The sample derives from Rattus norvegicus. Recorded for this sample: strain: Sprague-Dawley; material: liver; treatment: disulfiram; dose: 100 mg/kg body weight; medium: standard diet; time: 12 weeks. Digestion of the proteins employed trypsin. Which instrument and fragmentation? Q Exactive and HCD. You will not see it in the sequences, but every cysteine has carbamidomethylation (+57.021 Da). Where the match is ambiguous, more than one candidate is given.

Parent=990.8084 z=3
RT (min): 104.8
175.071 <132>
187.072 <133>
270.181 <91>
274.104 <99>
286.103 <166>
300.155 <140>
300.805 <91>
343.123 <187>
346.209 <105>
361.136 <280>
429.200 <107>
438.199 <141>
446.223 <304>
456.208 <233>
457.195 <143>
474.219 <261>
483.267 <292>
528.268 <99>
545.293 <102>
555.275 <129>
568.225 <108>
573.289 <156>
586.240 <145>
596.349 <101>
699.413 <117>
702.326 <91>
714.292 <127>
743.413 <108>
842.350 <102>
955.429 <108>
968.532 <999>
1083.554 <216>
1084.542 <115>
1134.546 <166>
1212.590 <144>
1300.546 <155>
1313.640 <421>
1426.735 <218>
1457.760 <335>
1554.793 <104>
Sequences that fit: {"SSEGLVEPTEEEEQLTEDPQFLHQAK": 0.90}
Modified residues: none
Formula: C127H196N32O50
Calculated monoisotopic mass: 2969.3778 Da
Mass error: +8.6 ppm
Intensity explained: 76%
Cleavages seen: 15 of 25
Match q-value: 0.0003
Taxon: Rattus norvegicus
Order not shown by the fragments: E3-G4, P8-E13, P19-Q20, Q24-K26
Matched peaks: 175.071 is b2, 187.072 is int. EG, 270.181 is int. GLV, 274.104 is int. SEG, 286.103 is b3-H2O, 300.155 is int. EGL, 343.123 is b4-H2O, 346.209 is y3, 361.136 is b4, 446.223 is a5, 456.208 is b5-H2O, 457.195 is int. EPTE, 474.219 is b5, 483.267 is y4, 545.293 is a6, 555.275 is b6-H2O, 573.289 is b6, 586.240 is int. PTEEE, 596.349 is y5, 702.326 is b7, 743.413 is y6, 968.532 is y8, 1083.554 is y9, 1212.590 is y10, 1313.640 is y11, 1426.735 is y12, 1554.793 is y13